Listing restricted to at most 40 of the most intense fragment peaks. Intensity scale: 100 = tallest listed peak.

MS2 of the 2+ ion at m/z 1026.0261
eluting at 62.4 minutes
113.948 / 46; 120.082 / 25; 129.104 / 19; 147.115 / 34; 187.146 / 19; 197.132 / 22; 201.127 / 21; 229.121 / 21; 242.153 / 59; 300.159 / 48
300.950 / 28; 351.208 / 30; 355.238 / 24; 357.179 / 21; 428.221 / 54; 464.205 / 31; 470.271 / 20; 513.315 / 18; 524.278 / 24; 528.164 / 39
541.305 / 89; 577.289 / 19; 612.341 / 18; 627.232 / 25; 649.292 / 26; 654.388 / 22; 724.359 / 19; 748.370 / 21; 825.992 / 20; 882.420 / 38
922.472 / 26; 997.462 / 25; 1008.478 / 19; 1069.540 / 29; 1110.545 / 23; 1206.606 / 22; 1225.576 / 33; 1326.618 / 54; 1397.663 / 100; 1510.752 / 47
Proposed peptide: ADIQLIATDLDGTFLSDDK 0.99
PTMs: none | Precursor mass error: +13.2 ppm | Intensity explained: 64% | Cleavages seen: 12 of 18 | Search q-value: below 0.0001 | Protein: HAD-IIB family hydrolase (KIJ07_00760, A0ABS7V1V7) | Residues: 2-20 | Protein's organism: Leuconostoc gelidum
Labelled peaks: 120.082 = Imm-F, 129.104 = y1-H2O, 147.115 = y1, 201.127 = internal LS, 229.121 = internal DI, 242.153 = internal IQ, 300.159 = b3, 355.238 = internal IQL, 357.179 = internal DIQ, 428.221 = b4, 464.205 = y4, 524.278 = b5-NH3, 541.305 = b5, 577.289 = y5, 654.388 = b6, 724.359 = y6, 997.462 = y9, 1110.545 = y10, 1225.576 = y11, 1326.618 = y12, 1397.663 = y13, 1510.752 = y14

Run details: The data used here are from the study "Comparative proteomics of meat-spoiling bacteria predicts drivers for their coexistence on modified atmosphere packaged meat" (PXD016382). The sample: material: bacterial cells; medium: meat simulation medium; time: exponential growth phase. Proteolysis was carried out with trypsin. Run on Q Exactive HF-X, fragmented with HCD.